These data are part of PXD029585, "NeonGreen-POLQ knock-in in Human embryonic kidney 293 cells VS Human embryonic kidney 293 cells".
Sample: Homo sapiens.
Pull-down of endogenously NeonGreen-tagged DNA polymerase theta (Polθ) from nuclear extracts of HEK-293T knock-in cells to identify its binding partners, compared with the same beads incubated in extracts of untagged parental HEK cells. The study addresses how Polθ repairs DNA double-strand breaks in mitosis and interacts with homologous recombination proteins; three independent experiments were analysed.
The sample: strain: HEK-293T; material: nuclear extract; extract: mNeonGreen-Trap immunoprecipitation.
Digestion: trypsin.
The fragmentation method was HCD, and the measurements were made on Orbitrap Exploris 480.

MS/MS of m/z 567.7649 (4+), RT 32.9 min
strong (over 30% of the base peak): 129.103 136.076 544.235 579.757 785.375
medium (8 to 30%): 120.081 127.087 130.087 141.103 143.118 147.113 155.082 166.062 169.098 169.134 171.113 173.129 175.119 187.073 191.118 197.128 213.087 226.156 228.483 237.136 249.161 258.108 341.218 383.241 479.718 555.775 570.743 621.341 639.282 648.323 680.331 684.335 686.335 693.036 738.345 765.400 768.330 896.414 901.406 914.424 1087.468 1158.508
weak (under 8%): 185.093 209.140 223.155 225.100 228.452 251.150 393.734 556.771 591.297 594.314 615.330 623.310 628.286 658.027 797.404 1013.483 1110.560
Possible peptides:
1) KEHLDDYGEAPVETDGEHVK (99%)
PTMs: none; Formula: C97H146N26O37; From protein: Ski-like protein (SKIL, P12757); Residues: 51-70; Order not shown by the fragments: K1-D5, D15-E17, H18-V19
Peak assignments:
m/z 129.103: y1-H2O
m/z 136.076: immonium Y
m/z 579.757: b10^2
m/z 544.235: b9^2
m/z 785.375: y7
m/z 914.424: y8
m/z 169.134: internal PV-CO
m/z 147.113: y1
m/z 130.087: y1-NH3
m/z 237.136: internal HV
m/z 1158.508: b10
m/z 684.335: y6
m/z 1087.468: b9
m/z 896.414: y8-H2O
m/z 197.128: internal PV
m/z 479.718: b8^2
m/z 555.775: y10^2
m/z 187.073: internal GE
m/z 738.345: b6
m/z 258.108: internal GEA
m/z 169.098: internal AP
m/z 383.241: y3
m/z 901.406: b7
m/z 141.103: internal AP-CO
m/z 570.743: b10-H2O^2
m/z 209.140: internal HV-CO
m/z 1013.483: y9
m/z 591.297: y11^2
m/z 628.286: b11^2
m/z 623.310: b5
m/z 223.155: internal HL-CO
m/z 1110.560: y10
m/z 251.150: internal HL